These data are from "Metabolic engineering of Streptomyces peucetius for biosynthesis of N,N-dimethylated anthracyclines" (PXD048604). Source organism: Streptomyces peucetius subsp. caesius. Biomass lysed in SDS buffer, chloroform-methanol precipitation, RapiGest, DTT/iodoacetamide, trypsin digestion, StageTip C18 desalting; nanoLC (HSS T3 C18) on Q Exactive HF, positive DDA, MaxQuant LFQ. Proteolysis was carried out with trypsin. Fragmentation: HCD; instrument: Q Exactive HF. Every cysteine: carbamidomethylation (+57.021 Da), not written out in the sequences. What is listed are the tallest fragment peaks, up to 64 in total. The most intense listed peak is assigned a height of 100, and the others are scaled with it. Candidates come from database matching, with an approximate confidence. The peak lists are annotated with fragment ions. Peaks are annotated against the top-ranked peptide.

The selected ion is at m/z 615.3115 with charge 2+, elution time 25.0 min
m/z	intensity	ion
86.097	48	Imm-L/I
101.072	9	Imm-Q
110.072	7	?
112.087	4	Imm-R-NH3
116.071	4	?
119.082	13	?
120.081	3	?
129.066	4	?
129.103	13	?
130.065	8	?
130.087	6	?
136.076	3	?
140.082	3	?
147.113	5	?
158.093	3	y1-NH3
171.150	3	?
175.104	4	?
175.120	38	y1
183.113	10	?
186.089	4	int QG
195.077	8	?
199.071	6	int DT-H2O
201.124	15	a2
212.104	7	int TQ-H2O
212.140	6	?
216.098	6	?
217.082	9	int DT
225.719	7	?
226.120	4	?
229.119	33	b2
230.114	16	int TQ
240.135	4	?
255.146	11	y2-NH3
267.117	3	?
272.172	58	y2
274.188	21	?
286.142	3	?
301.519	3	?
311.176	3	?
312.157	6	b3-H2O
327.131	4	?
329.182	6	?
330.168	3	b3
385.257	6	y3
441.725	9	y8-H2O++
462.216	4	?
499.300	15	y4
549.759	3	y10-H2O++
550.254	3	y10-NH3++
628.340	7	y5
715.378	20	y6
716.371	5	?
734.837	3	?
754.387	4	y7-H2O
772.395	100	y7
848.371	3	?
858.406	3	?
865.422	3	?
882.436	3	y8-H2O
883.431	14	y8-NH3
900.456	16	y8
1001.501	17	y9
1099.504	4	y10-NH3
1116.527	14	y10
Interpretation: IDTQGSENIPR
How sure: 99%
Formula: C50H84N16O20; Precursor error: +3.0 ppm; Protein: 1-acyl-sn-glycerol-3-phosphate acyltransferase (OGH68_04245, A0ABY6I4E0); Species: Streptomyces peucetius; Precursor neutral mass: 1228.608 Da; Order not shown by the fragments: none